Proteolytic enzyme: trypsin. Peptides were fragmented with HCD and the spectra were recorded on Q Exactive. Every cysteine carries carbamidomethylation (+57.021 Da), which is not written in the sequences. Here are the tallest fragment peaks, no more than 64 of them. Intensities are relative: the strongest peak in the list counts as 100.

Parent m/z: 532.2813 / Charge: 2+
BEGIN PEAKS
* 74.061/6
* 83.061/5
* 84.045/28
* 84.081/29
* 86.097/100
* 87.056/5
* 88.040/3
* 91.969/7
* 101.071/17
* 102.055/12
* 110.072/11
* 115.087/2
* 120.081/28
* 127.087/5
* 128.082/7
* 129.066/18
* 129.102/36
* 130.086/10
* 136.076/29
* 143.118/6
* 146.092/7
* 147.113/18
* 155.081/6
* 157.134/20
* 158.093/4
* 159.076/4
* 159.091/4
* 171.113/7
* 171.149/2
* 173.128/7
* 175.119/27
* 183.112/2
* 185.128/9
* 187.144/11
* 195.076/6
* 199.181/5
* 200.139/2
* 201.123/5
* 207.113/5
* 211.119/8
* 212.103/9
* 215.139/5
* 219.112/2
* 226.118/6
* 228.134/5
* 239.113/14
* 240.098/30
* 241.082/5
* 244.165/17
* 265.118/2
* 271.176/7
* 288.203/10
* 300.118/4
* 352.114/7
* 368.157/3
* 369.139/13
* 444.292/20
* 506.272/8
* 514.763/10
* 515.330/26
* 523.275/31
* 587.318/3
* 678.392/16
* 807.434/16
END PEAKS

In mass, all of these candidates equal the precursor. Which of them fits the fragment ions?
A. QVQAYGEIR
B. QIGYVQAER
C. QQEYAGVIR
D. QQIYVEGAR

C, i.e. QQEYAGVIR. The b and y ion matches total 3 for A, 1 for B, 6 for C and 2 for D.

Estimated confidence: firm, 99%
Peak labels:
m/z 86.097: Imm-L/I
m/z 523.275: prec-H2O^2+
m/z 240.098: b2-NH3
m/z 136.076: Imm-Y
m/z 84.045: Imm-E-H2O
m/z 175.119: y1
m/z 515.330: y5
m/z 444.292: y4
m/z 129.066: internal AG
m/z 101.071: a1
m/z 807.434: y7
m/z 678.392: y6
m/z 239.113: b2-H2O
m/z 369.139: b3-NH3
m/z 102.055: Imm-E
m/z 288.203: y2
m/z 271.176: y2-NH3
m/z 228.134: internal AGV
m/z 158.093: y1-NH3
m/z 368.157: b3-H2O